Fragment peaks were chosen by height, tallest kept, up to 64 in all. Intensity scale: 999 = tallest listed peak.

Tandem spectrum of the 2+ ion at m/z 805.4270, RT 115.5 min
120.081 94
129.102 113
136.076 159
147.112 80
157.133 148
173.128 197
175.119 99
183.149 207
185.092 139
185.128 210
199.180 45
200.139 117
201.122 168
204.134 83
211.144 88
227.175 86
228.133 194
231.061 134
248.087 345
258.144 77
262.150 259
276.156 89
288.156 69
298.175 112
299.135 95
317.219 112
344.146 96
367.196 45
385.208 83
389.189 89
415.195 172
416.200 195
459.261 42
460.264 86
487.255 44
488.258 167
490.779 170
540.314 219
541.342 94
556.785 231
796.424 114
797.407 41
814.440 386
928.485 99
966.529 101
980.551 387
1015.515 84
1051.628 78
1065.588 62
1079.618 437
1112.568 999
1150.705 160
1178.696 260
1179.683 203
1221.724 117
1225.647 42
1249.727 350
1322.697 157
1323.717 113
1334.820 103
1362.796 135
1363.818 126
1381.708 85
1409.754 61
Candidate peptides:
1) SISPLPSNPINLDSR 99%
Mods: none; Precursor error: -4.8 ppm; Protein match: E3 ubiquitin-protein ligase linker protein MMS1 (MMS1, Q06211); Taxon: Saccharomyces cerevisiae; Residues the ladder does not order: S1-I2, P9-D13
Fragment matches: y1 at 175.119, y2 at 262.150, y7 at 814.440, y8 at 928.485, y9 at 1015.515, y10 at 1112.568, y10(2+) at 556.785, y11 at 1225.647, y12 at 1322.697, y13 at 1409.754, b2 at 201.122, b3 at 288.156, b4 at 385.208, b8 at 796.424, y7-NH3 at 797.407, b4-H2O at 367.196, a2 at 173.128, internal ISP at 298.175, internal PSN at 299.135

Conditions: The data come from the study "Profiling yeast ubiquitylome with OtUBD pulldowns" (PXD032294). Source organism: Saccharomyces cerevisiae. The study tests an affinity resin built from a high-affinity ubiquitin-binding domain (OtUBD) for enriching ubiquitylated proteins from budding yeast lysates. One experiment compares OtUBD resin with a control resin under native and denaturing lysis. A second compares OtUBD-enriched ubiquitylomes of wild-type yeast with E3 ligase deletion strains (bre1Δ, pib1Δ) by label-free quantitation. Protease: trypsin. Data acquired on Q Exactive.